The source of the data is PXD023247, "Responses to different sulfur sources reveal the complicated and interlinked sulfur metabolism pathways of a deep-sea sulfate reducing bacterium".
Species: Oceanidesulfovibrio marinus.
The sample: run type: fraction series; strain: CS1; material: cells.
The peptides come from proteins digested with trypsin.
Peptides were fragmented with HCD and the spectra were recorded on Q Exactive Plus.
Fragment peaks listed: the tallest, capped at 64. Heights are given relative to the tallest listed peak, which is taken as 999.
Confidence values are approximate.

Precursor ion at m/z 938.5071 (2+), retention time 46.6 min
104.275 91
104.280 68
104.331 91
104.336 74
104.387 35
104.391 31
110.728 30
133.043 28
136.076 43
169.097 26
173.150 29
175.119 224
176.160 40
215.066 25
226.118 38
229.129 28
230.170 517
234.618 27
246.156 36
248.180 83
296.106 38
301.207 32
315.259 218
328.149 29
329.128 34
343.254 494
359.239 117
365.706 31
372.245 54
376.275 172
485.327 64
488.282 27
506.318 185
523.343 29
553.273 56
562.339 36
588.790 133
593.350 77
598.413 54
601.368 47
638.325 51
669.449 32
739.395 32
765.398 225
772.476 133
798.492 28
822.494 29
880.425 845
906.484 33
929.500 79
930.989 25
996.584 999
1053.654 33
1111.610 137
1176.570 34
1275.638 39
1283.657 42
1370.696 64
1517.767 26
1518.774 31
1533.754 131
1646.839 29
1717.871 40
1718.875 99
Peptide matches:
1. [TMT6plex]-IYSGDDPQAVLELAR, very high
Modifications: a TMT 6/10/11-plex tag on the N-terminus; Elemental formula: C80[13C]4H135N20[15N]O27; Calculated mass: 1874.9941 Da; Bonds covered: 11 of 14; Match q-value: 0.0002; Order taken from the database: G4-D5, P7-A9
Fragment assignments:
| m/z | ion |
|---|---|
| 136.076 | Y immonium |
| 175.119 | y1 |
| 226.118 | int(PQ) |
| 229.129 | y2-17 |
| 230.170 | tag ion |
| 246.156 | y2 |
| 315.259 | a1 |
| 343.254 | b1 |
| 359.239 | y3 |
| 488.282 | y4 |
| 506.318 | b2 |
| 593.350 | b3 |
| 601.368 | y5 |
| 765.398 | b5 |
| 880.425 | b6 |
| 929.500 | p-18^2 |
| 996.584 | y9 |
| 1111.610 | y10 |
| 1176.570 | b9 |
| 1275.638 | b10 |
| 1283.657 | y12 |
| 1370.696 | y13 |
| 1517.767 | b12 |
| 1518.774 | b12 iso1 |
| 1533.754 | y14 |